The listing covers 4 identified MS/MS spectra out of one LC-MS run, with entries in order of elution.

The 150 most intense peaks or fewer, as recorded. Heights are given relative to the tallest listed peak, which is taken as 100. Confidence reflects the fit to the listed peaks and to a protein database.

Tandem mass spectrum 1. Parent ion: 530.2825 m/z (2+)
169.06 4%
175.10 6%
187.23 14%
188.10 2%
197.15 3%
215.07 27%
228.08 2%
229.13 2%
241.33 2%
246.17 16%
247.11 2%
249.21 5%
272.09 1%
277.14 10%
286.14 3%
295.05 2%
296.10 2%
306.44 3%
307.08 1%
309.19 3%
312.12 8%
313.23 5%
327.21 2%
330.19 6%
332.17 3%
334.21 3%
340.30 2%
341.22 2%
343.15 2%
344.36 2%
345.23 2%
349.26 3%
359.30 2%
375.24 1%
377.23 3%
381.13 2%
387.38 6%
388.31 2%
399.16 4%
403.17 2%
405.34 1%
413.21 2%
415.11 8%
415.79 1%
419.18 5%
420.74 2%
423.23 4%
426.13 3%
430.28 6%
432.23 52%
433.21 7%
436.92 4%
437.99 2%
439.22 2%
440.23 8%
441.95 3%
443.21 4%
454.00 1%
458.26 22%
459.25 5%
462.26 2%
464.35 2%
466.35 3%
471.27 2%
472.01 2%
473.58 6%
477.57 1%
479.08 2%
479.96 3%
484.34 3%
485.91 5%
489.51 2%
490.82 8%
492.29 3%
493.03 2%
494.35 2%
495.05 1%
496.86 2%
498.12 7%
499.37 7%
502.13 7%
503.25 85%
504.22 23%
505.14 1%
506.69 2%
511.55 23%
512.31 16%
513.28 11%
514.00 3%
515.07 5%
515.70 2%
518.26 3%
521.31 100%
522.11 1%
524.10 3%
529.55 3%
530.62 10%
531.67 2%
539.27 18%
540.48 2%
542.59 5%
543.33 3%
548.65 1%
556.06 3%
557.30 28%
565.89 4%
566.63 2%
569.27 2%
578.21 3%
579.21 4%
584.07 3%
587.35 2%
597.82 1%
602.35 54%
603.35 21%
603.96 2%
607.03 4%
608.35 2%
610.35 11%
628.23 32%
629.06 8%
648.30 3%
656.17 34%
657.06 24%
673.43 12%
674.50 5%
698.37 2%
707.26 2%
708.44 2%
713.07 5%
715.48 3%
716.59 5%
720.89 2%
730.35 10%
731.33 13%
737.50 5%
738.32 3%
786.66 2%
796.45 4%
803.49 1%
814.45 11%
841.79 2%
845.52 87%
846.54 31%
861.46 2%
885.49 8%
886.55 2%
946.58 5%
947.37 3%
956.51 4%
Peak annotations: 175.10 (y1); 187.23 (a2); 197.15 (b2-H2O); 215.07 (b2); 229.13 (y2-NH3); 246.17 (y2); 312.12 (b3-H2O); 330.19 (b3); 432.23 (y3); 433.21 (y3 iso1); 440.23 (b5-H2O); 458.26 (b5); 459.25 (b5 iso1); 503.25 (y4); 504.22 (y4 iso1); 521.31 (p-H2O²⁺); 539.27 (b6-H2O); 557.30 (b6); 602.35 (y5); 603.35 (y5 iso1); 610.35 (b7-H2O); 628.23 (b7); 629.06 (b7 iso1); 673.43 (y6); 674.50 (y6 iso1); 730.35 (y7); 796.45 (b8-H2O); 814.45 (b8); 845.52 (y8); 846.54 (y8 iso1); 885.49 (b9); 886.55 (b9 iso1); 946.58 (y9)
Ranking:
1. LTDGAVAWAR	0.99
Mods: none
Chemical formula: C47H74N14O14
Bonds covered: 9 of 9
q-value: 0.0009
Organism: Acanthamoeba castellanii

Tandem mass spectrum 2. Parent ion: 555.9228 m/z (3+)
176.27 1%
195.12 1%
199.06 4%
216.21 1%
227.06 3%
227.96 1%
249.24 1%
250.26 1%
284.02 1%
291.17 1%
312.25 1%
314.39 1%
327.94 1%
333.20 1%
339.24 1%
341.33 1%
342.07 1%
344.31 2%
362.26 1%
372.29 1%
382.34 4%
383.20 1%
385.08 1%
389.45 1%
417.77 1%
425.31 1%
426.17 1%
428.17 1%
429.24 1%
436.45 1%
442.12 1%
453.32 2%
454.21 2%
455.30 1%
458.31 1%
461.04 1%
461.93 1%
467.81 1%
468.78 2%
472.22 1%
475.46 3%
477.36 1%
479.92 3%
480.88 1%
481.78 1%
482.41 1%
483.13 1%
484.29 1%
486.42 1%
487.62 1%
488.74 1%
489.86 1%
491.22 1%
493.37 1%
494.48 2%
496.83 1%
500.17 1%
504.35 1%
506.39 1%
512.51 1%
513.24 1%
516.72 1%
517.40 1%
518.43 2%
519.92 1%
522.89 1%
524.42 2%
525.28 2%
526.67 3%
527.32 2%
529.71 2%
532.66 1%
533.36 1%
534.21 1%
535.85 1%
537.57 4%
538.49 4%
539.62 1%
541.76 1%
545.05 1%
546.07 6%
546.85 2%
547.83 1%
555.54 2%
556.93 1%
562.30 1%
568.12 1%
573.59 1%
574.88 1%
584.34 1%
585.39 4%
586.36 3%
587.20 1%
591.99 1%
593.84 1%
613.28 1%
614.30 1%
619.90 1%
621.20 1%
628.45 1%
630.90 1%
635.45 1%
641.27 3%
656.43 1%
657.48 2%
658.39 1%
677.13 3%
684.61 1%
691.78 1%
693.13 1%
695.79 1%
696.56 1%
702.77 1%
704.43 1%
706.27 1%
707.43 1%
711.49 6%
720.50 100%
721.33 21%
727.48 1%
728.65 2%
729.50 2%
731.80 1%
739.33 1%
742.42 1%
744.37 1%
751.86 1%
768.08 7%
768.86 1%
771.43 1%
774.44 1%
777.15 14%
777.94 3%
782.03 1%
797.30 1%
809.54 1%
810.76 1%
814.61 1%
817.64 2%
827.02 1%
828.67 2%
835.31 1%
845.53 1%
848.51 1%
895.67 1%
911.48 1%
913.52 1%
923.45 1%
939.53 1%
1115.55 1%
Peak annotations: 199.06 (a2); 227.06 (b2); 453.32 (b9-H2O²⁺); 526.67 (b10²⁺); 641.27 (y10²⁺); 677.13 (y11²⁺); 711.49 (y12-H2O²⁺); 720.50 (y12²⁺); 777.15 (y13²⁺)
Ranking:
1. ILSALHGC(cam)AEC(cam)FC(cam)K	0.90
Mods: carbamidomethylation on C8, carbamidomethylation on C11 and carbamidomethylation on C13
Chemical formula: C70H112N20O21S3
Bonds covered: 5 of 13
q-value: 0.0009
Organism: Acanthamoeba castellanii

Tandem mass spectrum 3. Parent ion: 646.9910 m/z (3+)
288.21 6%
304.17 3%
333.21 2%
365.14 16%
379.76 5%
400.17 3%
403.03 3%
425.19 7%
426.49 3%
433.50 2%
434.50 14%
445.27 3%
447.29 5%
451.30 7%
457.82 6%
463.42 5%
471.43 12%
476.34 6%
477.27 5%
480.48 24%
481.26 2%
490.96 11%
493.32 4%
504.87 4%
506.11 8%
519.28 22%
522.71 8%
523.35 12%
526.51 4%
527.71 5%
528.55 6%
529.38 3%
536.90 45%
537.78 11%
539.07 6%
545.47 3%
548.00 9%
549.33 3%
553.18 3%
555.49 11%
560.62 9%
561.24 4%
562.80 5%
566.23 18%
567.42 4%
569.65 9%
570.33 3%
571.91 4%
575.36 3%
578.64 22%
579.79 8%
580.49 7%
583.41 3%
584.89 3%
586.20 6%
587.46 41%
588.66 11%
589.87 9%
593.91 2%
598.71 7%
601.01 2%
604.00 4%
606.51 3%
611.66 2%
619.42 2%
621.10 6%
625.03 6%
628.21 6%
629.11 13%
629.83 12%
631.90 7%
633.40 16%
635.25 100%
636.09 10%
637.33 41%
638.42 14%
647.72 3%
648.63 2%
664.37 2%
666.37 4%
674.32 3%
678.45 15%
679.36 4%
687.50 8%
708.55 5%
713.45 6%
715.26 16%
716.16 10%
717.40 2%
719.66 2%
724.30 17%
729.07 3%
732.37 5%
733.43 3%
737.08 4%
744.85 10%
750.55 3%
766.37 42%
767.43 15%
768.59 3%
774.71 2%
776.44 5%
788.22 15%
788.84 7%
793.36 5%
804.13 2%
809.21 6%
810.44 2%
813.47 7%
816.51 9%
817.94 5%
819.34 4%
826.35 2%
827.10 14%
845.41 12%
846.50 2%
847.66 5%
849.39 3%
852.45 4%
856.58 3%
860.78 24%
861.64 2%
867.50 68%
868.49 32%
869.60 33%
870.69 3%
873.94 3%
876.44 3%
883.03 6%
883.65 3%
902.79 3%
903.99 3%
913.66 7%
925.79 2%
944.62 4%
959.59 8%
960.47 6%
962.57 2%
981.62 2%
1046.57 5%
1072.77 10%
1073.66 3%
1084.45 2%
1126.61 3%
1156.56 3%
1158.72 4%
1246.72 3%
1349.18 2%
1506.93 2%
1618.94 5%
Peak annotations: 288.21 (y2); 365.14 (b3); 434.50 (y7²⁺); 451.30 (y3); 471.43 (b9-H2O²⁺); 480.48 (b9²⁺); 490.96 (y8²⁺); 493.32 (b4); 536.90 (b10²⁺); 548.00 (y9²⁺); 566.23 (y4); 567.42 (y4 iso1); 587.46 (b11²⁺); 637.33 (y5); 638.42 (y5 iso1); 678.45 (b13-H2O²⁺); 724.30 (y13²⁺); 744.85 (b14²⁺); 766.37 (y6); 767.43 (y6 iso1); 788.22 (y14²⁺); 826.35 (b15²⁺); 845.41 (b8); 846.50 (b8 iso1); 849.39 (y7-H2O); 867.50 (y7); 868.49 (y7 iso1); 869.60 (y15²⁺); 959.59 (b9); 960.47 (b9 iso1)
Ranking:
1. NSYKPPSANLTEADYIR	0.99
Mods: none
Chemical formula: C85H131N23O29
Bonds covered: 11 of 16
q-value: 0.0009
Organism: Acanthamoeba castellanii

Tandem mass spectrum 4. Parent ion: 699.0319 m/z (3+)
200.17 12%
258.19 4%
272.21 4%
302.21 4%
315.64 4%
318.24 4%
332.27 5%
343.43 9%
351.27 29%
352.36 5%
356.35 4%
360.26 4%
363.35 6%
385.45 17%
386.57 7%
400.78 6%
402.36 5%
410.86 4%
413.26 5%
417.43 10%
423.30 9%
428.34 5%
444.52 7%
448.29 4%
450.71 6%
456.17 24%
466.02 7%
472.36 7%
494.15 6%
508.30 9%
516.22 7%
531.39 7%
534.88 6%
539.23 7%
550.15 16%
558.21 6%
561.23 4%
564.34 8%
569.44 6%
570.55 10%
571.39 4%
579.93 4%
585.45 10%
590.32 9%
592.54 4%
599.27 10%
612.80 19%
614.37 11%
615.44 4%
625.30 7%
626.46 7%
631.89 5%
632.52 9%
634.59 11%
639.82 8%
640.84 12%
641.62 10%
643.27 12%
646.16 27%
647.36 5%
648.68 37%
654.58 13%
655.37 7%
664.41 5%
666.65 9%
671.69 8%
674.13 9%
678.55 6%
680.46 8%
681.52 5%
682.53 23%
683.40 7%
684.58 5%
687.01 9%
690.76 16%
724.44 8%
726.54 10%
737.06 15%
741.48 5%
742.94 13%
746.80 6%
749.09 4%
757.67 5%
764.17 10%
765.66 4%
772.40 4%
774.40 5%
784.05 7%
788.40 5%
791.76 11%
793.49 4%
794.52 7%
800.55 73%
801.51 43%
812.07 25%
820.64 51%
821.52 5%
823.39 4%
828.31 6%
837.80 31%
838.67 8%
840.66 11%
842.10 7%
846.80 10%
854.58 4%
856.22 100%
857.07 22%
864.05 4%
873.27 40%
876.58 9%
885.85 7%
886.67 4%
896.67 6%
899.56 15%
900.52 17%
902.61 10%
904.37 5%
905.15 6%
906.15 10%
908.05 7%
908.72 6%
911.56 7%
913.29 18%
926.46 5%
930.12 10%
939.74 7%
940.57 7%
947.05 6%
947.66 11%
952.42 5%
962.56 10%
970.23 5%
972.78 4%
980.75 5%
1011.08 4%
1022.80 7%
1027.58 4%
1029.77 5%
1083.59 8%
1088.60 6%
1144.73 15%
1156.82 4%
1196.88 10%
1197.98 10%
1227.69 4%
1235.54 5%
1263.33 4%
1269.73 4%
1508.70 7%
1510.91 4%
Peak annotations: 272.21 (b3); 351.27 (y3); 352.36 (y3 iso1); 385.45 (b4); 456.17 (b5); 585.45 (y5); 599.27 (b12²⁺); 614.37 (y11²⁺); 648.68 (b13²⁺); 800.55 (y7); 801.51 (y7 iso1); 820.64 (y15²⁺); 837.80 (b16²⁺); 856.22 (y16²⁺); 873.27 (b17²⁺); 899.56 (y8); 939.74 (b10); 1027.58 (y9); 1196.88 (b12); 1227.69 (y11); 1510.91 (b15)
Ranking:
1. SALIAGQNLAEQVTNYAFGK	0.99
Mods: none
Chemical formula: C93H147N25O30
Bonds covered: 11 of 19
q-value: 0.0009
Organism: Acanthamoeba castellanii

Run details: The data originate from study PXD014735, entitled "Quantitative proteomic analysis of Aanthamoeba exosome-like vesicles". In terms of species, the sample is from Acanthamoeba castellanii. The study characterises extracellular vesicles released by the free-living amoeba Acanthamoeba castellanii and tests their effects on host cells. Vesicles purified from culture supernatant were profiled by label-free LC-MS/MS proteomics in a single run. EVs isolated from cell-free PYG culture medium by centrifugation and exosome isolation reagent; 10 µg protein reduced, alkylated, trypsin digested in solution, desalted; nanoLC-LTQ-Orbitrap, CID, label-free. The sample: strain: ATCC 30010; material: extracellular vesicles from culture supernatant; medium: PYG medium (proteose peptone yeast extract glucose); extract: exosome-like vesicle protein, trypsin digest, desalted. The proteins had been digested by trypsin. Instrument used: LTQ Orbitrap. Fragmentation used: CID. Fragment masses are of low resolution, good to about 0.5 m/z.